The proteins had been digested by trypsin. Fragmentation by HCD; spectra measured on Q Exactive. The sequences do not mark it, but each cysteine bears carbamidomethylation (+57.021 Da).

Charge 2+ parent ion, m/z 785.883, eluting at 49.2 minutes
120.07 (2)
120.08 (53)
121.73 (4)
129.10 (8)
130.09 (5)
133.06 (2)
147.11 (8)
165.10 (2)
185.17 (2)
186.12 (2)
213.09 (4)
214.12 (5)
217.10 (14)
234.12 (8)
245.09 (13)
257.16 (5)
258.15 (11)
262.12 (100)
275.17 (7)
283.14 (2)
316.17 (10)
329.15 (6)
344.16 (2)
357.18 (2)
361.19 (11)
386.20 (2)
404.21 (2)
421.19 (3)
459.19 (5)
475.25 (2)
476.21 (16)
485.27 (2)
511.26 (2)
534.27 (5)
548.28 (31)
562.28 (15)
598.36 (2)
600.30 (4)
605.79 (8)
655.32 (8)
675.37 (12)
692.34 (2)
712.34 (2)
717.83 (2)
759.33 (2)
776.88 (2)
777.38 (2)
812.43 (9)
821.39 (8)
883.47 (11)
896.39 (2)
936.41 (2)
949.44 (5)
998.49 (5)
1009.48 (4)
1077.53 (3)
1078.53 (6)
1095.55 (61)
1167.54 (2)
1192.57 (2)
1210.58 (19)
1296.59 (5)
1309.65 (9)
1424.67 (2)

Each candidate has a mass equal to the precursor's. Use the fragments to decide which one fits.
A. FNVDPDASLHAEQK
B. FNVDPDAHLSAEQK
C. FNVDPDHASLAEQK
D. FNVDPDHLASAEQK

Best fit: B
Per candidate, the matched b and y ions number 21 for A, 25 for B, 21 for C and 21 for D.

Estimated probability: 0.99
Peak annotations: 120.08: F immonium, 129.10: y1-H2O, 130.09: y1-NH3, 147.11: y1, 186.12: NV-CO internal, 213.09: DP internal, 214.12: NV internal, 234.12: a2, 245.09: b2-NH3, 257.16: y2-H2O, 258.15: y2-NH3, 262.12: b2, 275.17: y2, 329.15: NVD internal, 344.16: b3-NH3, 361.19: b3, 386.20: y3-H2O, 404.21: y3, 459.19: b4-NH3, 475.25: y4, 476.21: b4, 534.27: PDAHL internal, 548.28: y10 2+, 562.28: y5, 605.79: y11 2+, 655.32: y12 2+, 675.37: y6, 712.34: y13 2+, 759.33: b7, 776.88: prec-H2O 2+, 777.38: prec-NH3 2+, 812.43: y7, 883.47: y8, 896.39: b8, 998.49: y9, 1009.48: b9, 1077.53: y10-H2O, 1078.53: y10-NH3, 1095.55: y10, 1167.54: b11, 1192.57: y11-H2O, 1210.58: y11, 1296.59: b12, 1309.65: y12, 1424.67: b13